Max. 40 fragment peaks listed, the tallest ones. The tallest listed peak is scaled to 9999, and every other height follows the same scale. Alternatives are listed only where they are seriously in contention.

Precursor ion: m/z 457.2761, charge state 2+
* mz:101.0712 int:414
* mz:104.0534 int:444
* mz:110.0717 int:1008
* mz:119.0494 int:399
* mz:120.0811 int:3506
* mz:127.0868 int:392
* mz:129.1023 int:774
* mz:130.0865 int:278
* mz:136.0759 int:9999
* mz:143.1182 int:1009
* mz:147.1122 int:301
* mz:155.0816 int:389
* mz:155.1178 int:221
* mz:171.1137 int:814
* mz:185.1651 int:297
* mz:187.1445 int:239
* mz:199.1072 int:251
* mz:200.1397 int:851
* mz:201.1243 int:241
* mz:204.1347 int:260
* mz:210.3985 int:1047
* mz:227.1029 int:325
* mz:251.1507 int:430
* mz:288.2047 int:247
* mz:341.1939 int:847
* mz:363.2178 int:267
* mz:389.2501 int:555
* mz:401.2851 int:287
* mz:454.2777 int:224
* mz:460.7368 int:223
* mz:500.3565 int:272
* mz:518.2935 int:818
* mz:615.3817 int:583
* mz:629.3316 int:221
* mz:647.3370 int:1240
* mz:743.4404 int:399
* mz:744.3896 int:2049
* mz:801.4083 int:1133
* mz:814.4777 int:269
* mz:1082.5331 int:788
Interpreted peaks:
- 288.20: y2 +IR
- 401.29: y3 +I
- 500.36: y4 +V
- 615.38: y5 +D
- 743.44: y6 +Q
- 814.48: y7 +A
- 171.11: b2 +VA
- 363.22: y6-H2O++
- 143.12: a2
- 101.07: imm Q
Suggested sequence: VAQDVIIR
Reliability: good, 90%
Modified residues: none; Chemical formula: C40H72N12O12; Precursor error: -1.8 ppm; Backbone bonds with an ion: 6 of 7; Specificity: one end was not made by the enzyme; Residues whose order the peaks leave open: I7-R8

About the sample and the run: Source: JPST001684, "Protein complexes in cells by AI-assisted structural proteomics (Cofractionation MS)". This one is from Bacillus subtilis subsp. subtilis str. 168. Sample conditions: strain: 168. The enzyme used for digestion was trypsin. Acquisition instrument: Q Exactive.